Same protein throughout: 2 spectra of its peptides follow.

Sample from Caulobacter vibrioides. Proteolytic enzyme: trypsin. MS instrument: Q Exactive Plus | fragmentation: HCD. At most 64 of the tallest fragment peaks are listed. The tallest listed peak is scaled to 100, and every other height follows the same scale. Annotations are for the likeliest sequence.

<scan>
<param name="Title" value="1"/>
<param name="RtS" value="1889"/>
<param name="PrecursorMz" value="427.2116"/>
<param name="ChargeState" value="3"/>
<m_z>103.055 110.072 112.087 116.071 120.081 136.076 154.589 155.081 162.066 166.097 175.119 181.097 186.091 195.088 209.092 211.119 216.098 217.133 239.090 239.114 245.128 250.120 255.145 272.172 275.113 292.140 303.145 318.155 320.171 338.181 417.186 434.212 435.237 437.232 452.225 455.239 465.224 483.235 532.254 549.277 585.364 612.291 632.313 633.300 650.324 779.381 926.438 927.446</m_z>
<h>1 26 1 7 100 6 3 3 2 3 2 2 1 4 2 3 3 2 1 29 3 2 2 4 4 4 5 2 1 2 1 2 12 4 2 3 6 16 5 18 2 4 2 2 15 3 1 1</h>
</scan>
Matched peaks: y(1) (116.071) | y(2) (272.172) | y(3) (435.237) | y(4) (549.277) | y(5) (650.324) | b(2) (239.114) | b(4) (483.235) | y(2)-NH3 (255.145) | y(4)-NH3 (532.254) | y(5)-H2O (632.313) | y(5)-NH3 (633.300) | y(6)-H2O (779.381) | b(3)-H2O (318.155) | b(4)-H2O (465.224) | b(5)-H2O (612.291) | a(2) (211.119) | a(4) (455.239) | internal-TN (216.098) | internal-PF-CO (217.133) | internal-PF (245.128) | internal-YR (320.171) | internal-NYR (434.212) | Imm-H (110.072) | Imm-R-NH3 (112.087) | Imm-F (120.081) | Imm-Y (136.076)
Best match: HTPFFTNYRP
ID confidence: 0.99

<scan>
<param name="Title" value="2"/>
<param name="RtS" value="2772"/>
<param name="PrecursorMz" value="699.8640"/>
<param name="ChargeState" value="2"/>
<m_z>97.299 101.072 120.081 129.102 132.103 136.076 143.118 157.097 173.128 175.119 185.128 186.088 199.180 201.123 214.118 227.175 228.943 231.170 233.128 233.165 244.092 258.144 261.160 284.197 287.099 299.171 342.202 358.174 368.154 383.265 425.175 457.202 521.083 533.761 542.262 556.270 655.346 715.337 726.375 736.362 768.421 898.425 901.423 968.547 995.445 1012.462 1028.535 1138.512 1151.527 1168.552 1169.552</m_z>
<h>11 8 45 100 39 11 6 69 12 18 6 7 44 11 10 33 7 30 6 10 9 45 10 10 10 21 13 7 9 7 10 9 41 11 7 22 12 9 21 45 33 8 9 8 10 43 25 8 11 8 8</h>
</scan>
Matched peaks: y(1) (132.103) | y(2) (231.170) | b(2) (227.175) | b(3) (342.202) | b(6) (655.346) | b(7) (726.375) | b(9) (898.425) | b(10) (1012.462) | b(12) (1168.552) | b(10)-NH3 (995.445) | b(12)-NH3 (1151.527) | a(2) (199.180) | internal-AGD (244.092) | internal-GDN (287.099) | Imm-Q (101.072) | b(12) M+1 (1169.552)
Best match: LLDQGQAGDNVGVL
ID confidence: 0.99

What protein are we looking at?
Elongation factor Tu (tufA, Q99QM0).

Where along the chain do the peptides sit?
LLDQGQAGDNVGVL (267-280), HTPFFTNYRP (322-331).

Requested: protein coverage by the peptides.
24 of 396 residues; coverage 6%.